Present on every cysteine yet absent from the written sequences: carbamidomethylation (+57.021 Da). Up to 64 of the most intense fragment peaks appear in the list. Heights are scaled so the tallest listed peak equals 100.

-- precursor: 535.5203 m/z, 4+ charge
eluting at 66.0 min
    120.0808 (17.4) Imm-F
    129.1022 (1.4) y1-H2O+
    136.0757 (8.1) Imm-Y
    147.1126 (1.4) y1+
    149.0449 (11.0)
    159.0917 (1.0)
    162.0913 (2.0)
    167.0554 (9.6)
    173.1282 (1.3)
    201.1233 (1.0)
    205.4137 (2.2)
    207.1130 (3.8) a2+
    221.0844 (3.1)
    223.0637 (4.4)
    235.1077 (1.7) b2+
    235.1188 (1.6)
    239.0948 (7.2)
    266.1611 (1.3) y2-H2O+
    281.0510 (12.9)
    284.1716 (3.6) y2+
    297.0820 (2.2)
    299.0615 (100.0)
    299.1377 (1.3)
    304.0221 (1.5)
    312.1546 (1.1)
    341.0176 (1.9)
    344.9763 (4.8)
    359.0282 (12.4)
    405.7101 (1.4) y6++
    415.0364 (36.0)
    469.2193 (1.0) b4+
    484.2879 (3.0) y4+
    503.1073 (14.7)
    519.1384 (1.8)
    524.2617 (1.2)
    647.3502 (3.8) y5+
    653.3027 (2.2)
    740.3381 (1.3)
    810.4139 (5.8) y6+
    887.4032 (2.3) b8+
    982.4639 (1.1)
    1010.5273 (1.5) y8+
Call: FSPHFAAELESIYYSLHK - high, 99%
Mods: none
Chemical formula: C102H143N23O28
Error: +2.2 ppm
Intensity explained: 19%
Bond coverage: 9 of 17
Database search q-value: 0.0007
Species: Homo sapiens
Neutral mass: 2138.052 Da

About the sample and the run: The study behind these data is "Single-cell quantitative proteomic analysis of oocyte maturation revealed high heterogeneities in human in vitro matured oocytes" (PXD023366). Sample from Homo sapiens. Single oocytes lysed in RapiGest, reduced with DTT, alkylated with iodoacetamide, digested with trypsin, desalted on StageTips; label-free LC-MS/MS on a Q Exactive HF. Recorded for this sample: material: oocyte (single cell); time: metaphase II; treatment: in vivo maturation. Proteolytic enzyme: trypsin. MS/MS on Q Exactive HF, fragmentation by HCD.